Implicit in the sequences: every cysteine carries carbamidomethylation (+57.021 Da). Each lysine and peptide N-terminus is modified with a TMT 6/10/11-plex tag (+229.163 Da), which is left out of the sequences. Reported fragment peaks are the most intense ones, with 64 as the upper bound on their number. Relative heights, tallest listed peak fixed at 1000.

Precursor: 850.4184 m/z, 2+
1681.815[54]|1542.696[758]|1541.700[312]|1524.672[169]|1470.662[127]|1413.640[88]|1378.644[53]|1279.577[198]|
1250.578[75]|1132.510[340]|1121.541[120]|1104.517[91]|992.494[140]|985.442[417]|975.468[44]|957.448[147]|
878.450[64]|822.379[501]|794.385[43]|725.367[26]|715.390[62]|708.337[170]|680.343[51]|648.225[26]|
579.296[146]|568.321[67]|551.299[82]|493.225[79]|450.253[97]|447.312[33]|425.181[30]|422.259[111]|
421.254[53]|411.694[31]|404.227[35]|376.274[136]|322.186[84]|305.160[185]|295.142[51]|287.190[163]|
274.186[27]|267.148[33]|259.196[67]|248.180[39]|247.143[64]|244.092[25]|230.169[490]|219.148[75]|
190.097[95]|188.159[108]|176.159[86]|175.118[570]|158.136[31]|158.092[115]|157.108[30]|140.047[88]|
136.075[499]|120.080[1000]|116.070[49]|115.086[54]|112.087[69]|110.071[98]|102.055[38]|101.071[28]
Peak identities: imm(F) at 120.080; y1 at 175.118; b5 at 822.379; imm(Y) at 136.075; whole tag at 230.169; b6 at 985.442; b7 at 1132.510; b8 at 1279.577; y2-NH3 at 305.160; b4 at 708.337; b1 at 287.190; a6 at 957.448; b3 at 579.296; y7 at 992.494; y8 at 1121.541; y1-NH3 at 158.092; a2 at 422.259; b2 at 450.253; y8-NH3 at 1104.517; y10 at 1413.640; y2 at 322.186; a3 at 551.299; int FV-CO at 219.148; y9 at 1250.578; imm(R-NH3) at 112.087; y4 at 568.321; a1 at 259.196; y6 at 878.450; int FV at 247.143; y5 at 715.390; y3 at 421.254; b9 at 1378.644; a4 at 680.343; int FF at 295.142; y7-NH3 at 975.468; a5 at 794.385; imm(E) at 102.055; y3-NH3 at 404.227; int FF-CO at 267.148; int NYF at 425.181; y1-H2O at 157.108; int EN at 244.092
Call: GYEENYFFVFR
ID confidence: firm, 99%
Elemental formula: C80[13C]4H111N16[15N]O21
Calculated mass: 1698.8245 Da
Error: -1.3 ppm
Explained intensity: 73%
Bond coverage: 10 of 10
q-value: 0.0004
From protein: RNA polymerase II-associated factor 1 homolog (NEMVEDRAFT_v1g99040, A7RZS5)
Neutral mass: 1698.822 Da

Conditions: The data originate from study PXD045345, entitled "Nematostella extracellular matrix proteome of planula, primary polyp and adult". The sample originates from Nematostella vectensis. Experimental condition: material: decellularized mesoglea (extracellular matrix). Cleavage enzyme: trypsin. Measured on Q Exactive.